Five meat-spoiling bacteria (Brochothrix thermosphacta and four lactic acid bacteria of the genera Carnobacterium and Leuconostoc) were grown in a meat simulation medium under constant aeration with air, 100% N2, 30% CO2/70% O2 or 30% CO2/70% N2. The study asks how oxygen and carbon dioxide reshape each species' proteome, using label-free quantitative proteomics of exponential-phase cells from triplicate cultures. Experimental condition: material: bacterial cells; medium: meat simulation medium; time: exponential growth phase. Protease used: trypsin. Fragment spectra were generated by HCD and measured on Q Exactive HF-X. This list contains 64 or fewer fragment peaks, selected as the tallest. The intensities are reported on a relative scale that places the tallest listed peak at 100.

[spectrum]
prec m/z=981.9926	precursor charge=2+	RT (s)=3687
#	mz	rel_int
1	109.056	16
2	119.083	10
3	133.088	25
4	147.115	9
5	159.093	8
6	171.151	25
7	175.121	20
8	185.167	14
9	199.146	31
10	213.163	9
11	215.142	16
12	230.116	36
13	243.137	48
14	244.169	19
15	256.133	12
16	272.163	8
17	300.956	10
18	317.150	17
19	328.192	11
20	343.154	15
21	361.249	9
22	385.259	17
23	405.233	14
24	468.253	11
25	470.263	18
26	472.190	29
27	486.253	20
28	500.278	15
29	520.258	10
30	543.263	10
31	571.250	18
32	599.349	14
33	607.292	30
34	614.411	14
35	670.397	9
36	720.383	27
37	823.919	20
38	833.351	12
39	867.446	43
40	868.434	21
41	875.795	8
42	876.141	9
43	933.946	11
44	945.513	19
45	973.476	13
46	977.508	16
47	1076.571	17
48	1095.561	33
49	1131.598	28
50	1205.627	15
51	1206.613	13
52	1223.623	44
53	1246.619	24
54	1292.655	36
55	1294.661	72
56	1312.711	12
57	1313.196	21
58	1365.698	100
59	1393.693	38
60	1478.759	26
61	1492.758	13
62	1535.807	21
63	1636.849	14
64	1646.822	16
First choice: TQSPAWSEVEQDIMTLK
How sure: 0.99
Modified residues: none | Molecular formula: C85H135N21O30S | Theoretical neutral mass: 1961.9404 Da | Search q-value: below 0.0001 | Species: Leuconostoc gelidum | Neutral mass: 1961.971 Da | Residues whose order the peaks leave open: T1-Q2, P4-W6, E10-M14, T15-L16
Explained peaks: 147.12 -> y1 | 159.09 -> Imm-W | 230.12 -> b2 | 317.15 -> b3 | 361.25 -> y3 | 823.92 -> y14²⁺ | 973.48 -> p-NH3²⁺ | 977.51 -> y8 | 1076.57 -> y9 | 1205.63 -> y10 | 1292.66 -> y11 | 1646.82 -> y14
Likely also present: VVETGIAAQDLFLSDMVR (2+), giving 175.12 -> y1 | 199.15 -> b2 | 328.19 -> b3 | 405.23 -> y3 | 520.26 -> y4 | 599.35 -> b6 | 607.29 -> y5 | 720.38 -> y6 | 867.45 -> y7 | 1095.56 -> y9 | 1223.62 -> y10 | 1294.66 -> y11 | 1365.70 -> y12 | 1535.81 -> y14 | 1636.85 -> y15